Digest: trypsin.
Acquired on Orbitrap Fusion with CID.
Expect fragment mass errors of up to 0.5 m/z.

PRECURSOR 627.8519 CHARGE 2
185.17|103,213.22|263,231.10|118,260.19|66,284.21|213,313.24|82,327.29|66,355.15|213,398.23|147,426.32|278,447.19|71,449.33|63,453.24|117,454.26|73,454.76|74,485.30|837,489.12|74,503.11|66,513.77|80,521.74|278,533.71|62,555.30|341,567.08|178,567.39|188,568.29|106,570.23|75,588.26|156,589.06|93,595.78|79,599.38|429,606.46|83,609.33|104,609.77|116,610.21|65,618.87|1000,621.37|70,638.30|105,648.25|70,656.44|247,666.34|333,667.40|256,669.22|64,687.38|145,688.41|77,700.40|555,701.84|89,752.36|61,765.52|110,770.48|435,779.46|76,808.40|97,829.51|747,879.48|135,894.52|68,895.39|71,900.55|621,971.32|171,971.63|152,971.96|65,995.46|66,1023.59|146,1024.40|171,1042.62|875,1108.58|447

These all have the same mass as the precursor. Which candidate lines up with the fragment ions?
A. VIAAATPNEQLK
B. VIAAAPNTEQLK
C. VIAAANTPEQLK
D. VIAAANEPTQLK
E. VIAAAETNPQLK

Candidate E. The number of matched b and y ions is 12 for A, 12 for B, 12 for C, 14 for D and 18 for E.

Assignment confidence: 0.99
Peak labels:
260.19 → y2 +LK
485.30 → y4 +PQ
599.38 → y5 +N
700.40 → y6 +T
829.51 → y7 +E
900.55 → y8 +A
971.63 → y9 +A
1042.62 → y10 +A
521.74 → y10++
213.22 → b2 +VI
284.21 → b3 +A
355.15 → b4 +A
426.32 → b5 +A
555.30 → b6 +E
656.44 → b7 +T
770.48 → b8 +N
995.46 → b10 +PQ
1108.58 → b11 +L
638.30 → b7-H2O
752.36 → b8-H2O
185.17 → a2
327.29 → a4
398.23 → a5
618.87 → precursor-H2O++